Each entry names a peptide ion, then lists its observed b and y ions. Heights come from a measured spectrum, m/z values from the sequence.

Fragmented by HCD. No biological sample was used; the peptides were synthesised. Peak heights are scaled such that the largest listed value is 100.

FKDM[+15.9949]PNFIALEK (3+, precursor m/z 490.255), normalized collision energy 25
147.113	6	y1+
230.642	3	y4++
269.620	1	b4++
276.155	11	y2+
276.171	5	b2+
287.184	5	y5++
318.147	1	b5++
360.718	4	y6++
375.168	19	b6++
389.239	14	y3+
391.198	2	b3+
448.702	18	b7++
460.277	100	y4+
466.266	9	y8++
505.244	4	b8++
538.233	16	b4+
540.763	2	b9++
573.361	43	y5+
597.297	1	y10++
597.305	1	b10++
635.286	1	b5+
661.345	16	y11++
720.429	34	y6+
749.329	14	b6+
834.472	3	y7+
896.397	19	b7+
931.525	5	y8+
1009.481	1	b8+
1080.518	1	b9+

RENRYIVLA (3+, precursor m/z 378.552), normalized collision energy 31
203.139	9	y2+
278.651	39	b4++
360.183	62	b5++
416.725	100	b6++
466.259	60	b7++
522.801	8	b8++
832.442	13	b6+

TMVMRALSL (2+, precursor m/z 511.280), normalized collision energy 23
132.102	9	y1+
219.134	25	y2+
233.095	39	b2+
332.164	9	b3+
332.218	1	y3+
345.675	2	b6++
395.236	5	y7++
402.217	3	b7++
460.756	3	y8++
559.356	5	y5+
619.305	2	b5+
690.397	29	y6+
789.465	100	y7+
803.427	28	b7+
890.459	11	b8+
920.506	3	y8+

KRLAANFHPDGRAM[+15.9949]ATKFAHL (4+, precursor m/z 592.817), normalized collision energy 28
132.102	7	y1+
269.161	16	y2+
285.203	2	b2+
340.198	4	y3+
401.240	4	b7++
469.770	83	b8++
477.578	9	y13+++
523.265	6	y14+++
575.809	8	b10++
581.313	8	y10++
609.824	15	y11++
628.000	3	b17+++
654.405	5	b6+
667.338	3	y12++
677.023	4	b18+++
695.355	4	y19+++
700.702	12	b19+++
715.864	100	y13++
746.388	2	b20+++
784.394	4	y14++
801.473	18	b7+
938.532	2	b8+

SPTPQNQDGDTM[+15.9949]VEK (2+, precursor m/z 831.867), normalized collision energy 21
147.113	3	y1+
185.092	3	b2+
276.155	4	y2+
286.140	4	b3+
375.224	2	y3+
383.193	2	b4+
511.251	3	b5+
623.307	13	y5+
625.294	3	b6+
689.301	100	y12++
739.825	45	y13++
753.353	3	b7+
788.351	5	y14++
795.355	9	y7+
868.380	7	b8+
910.382	6	y8+
1038.441	3	y9+
1040.428	7	b10+
1141.476	2	b11+
1152.484	5	y10+
1288.511	2	b12+
1377.595	13	y12+
1478.643	3	y13+
1516.622	4	b14+

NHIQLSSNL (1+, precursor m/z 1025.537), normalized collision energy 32
252.109	100	b2+
365.193	68	b3+
493.252	46	b4+
606.336	35	b5+
661.352	10	y6+
780.400	11	b7+

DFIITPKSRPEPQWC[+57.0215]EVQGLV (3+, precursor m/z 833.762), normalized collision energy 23
118.086	12	y1+
231.170	8	y2+
263.103	7	b2+
288.192	9	y3+
376.187	11	b3+
416.250	8	y4+
489.271	12	b4+
590.318	15	b5+
755.407	8	b13++
928.462	8	b15++
992.983	38	b16++
1042.517	32	b17++
1062.549	9	y18++
1106.546	27	b18++
1135.057	100	b19++

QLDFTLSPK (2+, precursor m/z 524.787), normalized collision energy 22
147.113	4	y1+
242.150	25	b2+
244.166	41	y2+
273.168	1	y5++
331.198	72	y3+
346.703	7	y6++
357.177	4	b3+
404.216	14	y7++
444.282	33	y4+
460.758	2	y8++
504.245	1	b4+
545.329	100	y5+
605.293	1	b5+
692.398	24	y6+
718.377	1	b6+
805.409	1	b7+
807.425	57	y7+
920.509	5	y8+

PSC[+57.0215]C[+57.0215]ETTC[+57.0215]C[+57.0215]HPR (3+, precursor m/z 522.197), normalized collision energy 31
175.119	12	y1+
185.092	24	b2+
205.119	6	y3++
272.172	100	y2+
285.134	5	y4++
345.123	16	b3+
365.150	18	y5++
409.231	35	y3+
415.673	14	y6++
466.197	14	y7++
505.153	16	b4+
530.719	8	y8++
569.261	51	y4+
610.734	40	y9++
634.196	23	b5+
647.209	6	b10++
690.749	53	y10++
729.292	67	y5+
734.265	97	y11++
735.244	17	b6+
830.340	45	y6+
836.291	5	b7+
931.387	29	y7+
996.322	2	b8+
1060.430	16	y8+
1156.353	3	b9+
1220.461	11	y9+